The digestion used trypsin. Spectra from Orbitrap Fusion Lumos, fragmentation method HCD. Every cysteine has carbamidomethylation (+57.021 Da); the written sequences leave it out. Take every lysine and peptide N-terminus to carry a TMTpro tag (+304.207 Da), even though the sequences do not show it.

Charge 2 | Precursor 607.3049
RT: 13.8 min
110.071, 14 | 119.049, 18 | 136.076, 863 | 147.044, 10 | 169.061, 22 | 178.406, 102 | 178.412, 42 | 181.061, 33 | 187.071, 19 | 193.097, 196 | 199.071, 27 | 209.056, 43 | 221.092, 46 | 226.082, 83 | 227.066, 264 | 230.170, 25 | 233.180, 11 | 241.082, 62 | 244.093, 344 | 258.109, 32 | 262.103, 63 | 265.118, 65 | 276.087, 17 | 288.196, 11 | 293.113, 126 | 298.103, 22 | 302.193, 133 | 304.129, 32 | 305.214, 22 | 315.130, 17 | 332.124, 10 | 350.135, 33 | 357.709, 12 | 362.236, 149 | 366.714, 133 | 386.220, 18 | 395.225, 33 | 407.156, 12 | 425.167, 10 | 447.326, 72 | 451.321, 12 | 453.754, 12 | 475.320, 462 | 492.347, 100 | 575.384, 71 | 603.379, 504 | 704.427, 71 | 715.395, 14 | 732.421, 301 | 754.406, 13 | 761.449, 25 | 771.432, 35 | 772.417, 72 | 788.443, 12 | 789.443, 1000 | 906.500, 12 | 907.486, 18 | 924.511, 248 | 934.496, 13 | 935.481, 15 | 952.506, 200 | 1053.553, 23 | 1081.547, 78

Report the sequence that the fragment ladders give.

Precursor m/z 607.3049, charge 2+, neutral mass 1212.595 Da.

b series, N-terminal residue first, counted from a proton (1.007):
b1 362.236: +361.229 = G with the terminal +304.21
b2 475.320: +113.084 = L/I
b3 603.379: +128.059 = Q
b4 732.421: +129.042 = E
b5 789.443: +57.022 = G
b6 952.506: +163.063 = Y
b7 1081.547: +129.041 = E
From the final b ion to the whole peptide (MH+ minus water): 114.04 = N

The match is the peptide GLQEGYEN. Its calculated mass is 1212.595 Da. The mass differences alone cannot distinguish L from I.

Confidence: almost certain
Peak annotations: y2 at 262.103; y3 at 425.167; b1 at 362.236; b2 at 475.320; b3 at 603.379; b4 at 732.421; b5 at 789.443; b6 at 952.506; b7 at 1081.547; y2-H2O at 244.093; y3-H2O at 407.156; b4-NH3 at 715.395; b5-H2O at 771.432; b5-NH3 at 772.417; b6-H2O at 934.496; b6-NH3 at 935.481; a2 at 447.326; a3 at 575.384; a4 at 704.427; a5 at 761.449; a6 at 924.511; a7 at 1053.553; internal-EG-H2O at 169.061; internal-EG at 187.071; internal-GY-CO at 193.097; internal-GY at 221.092; internal-QE at 258.109; internal-YE-CO at 265.118; internal-YE at 293.113; internal-QEG at 315.130; internal-EGY-H2O at 332.124; internal-EGY at 350.135; Y immonium at 136.076; whole tag at 305.214